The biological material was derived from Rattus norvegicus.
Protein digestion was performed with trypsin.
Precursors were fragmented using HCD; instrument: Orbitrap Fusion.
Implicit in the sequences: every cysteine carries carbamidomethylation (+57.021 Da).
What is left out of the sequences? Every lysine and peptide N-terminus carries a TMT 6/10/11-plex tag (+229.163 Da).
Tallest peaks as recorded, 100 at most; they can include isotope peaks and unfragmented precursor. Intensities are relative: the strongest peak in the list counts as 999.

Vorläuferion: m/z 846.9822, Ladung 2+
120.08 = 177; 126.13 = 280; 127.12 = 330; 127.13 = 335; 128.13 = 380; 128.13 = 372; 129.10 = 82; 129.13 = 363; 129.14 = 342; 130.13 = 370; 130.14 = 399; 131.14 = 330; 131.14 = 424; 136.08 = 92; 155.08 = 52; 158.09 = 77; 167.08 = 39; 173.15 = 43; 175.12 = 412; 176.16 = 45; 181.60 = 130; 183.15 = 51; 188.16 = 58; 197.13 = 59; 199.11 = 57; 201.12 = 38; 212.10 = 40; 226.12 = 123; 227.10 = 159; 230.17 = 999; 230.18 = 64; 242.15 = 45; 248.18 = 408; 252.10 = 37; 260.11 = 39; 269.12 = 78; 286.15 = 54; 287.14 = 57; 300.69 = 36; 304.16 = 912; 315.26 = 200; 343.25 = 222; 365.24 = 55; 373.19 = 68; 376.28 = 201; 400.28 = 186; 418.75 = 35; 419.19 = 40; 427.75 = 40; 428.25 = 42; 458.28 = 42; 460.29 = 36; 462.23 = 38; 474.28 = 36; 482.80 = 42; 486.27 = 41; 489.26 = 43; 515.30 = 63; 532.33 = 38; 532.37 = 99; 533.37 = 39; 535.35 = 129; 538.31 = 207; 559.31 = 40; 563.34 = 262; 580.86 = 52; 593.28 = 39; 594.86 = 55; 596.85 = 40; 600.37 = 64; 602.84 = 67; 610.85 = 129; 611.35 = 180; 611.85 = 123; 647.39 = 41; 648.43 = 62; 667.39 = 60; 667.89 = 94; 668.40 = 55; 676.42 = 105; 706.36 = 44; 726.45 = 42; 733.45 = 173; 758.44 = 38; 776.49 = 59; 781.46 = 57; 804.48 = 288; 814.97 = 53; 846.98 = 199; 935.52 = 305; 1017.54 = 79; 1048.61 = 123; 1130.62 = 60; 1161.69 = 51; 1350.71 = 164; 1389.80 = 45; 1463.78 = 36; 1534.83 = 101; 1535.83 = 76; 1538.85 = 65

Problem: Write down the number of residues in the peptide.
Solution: Residue count: 13.

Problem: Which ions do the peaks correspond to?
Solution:
126.13 tag reporter
127.12 tag reporter
127.13 tag reporter
128.13 tag reporter
128.13 tag reporter
129.13 tag reporter
129.14 tag reporter
130.13 tag reporter
130.14 tag reporter
131.14 tag reporter
131.14 tag reporter
136.08 immonium Y
158.09 y1-NH3
175.12 y1
230.17 whole tag
242.15 int. LGA
260.11 int. GAM
286.15 y2-H2O
287.14 y2-NH3
304.16 y2
315.26 a1
343.25 b1
373.19 int. LGAM
400.28 b2
419.19 y3
535.35 a3
563.34 b3
648.43 a4
676.42 b4
733.45 b5
758.44 y6
776.49 a6
804.48 b6
846.98 p 2+
935.52 b7
1017.54 y9
1048.61 b8
1130.62 y10
1161.69 b9
1350.71 y12
1389.80 b11

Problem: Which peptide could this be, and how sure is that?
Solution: IGYLGAMLLLDER
Certainty: very strong
Next best: none close

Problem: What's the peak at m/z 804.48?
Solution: It is b6 at m/z 804.48: the first 6 residues (IGYLGA), charge 1+.

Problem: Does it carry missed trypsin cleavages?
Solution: The peptide contains none.